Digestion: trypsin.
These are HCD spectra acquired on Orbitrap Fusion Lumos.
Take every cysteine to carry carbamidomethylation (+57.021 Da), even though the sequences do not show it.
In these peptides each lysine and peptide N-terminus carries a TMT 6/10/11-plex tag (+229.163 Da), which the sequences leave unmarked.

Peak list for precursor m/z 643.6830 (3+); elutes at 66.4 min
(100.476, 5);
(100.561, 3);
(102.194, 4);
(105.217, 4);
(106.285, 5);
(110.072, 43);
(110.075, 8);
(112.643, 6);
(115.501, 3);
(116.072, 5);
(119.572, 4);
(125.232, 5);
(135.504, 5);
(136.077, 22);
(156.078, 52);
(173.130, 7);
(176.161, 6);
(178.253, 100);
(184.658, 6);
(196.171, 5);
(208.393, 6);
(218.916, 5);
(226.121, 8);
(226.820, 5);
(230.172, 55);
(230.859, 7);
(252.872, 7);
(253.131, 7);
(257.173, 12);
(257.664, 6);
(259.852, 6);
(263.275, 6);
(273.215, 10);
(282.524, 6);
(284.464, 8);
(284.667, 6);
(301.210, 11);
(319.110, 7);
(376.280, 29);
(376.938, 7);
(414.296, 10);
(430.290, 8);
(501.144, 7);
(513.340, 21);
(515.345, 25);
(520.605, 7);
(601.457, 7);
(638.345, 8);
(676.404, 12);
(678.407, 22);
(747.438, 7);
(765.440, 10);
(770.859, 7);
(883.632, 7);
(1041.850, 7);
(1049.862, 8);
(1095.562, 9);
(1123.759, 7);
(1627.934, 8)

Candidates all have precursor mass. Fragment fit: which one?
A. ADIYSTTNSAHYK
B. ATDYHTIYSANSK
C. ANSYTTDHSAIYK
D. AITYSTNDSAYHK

D
Matched b and y ions stand at 5 for A, 2 for B, 2 for C and 11 for D.

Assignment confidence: firm
Interpreted peaks:
* 110.072 = H immonium
* 136.077 = Y immonium
* 230.172 = tag ion
* 257.173 = y2++
* 273.215 = a1
* 301.210 = b1
* 376.280 = y1
* 414.296 = b2
* 513.340 = y2
* 515.345 = b3
* 676.404 = y3
* 678.407 = b4
* 747.438 = y4
* 765.440 = b5
* 1095.562 = b8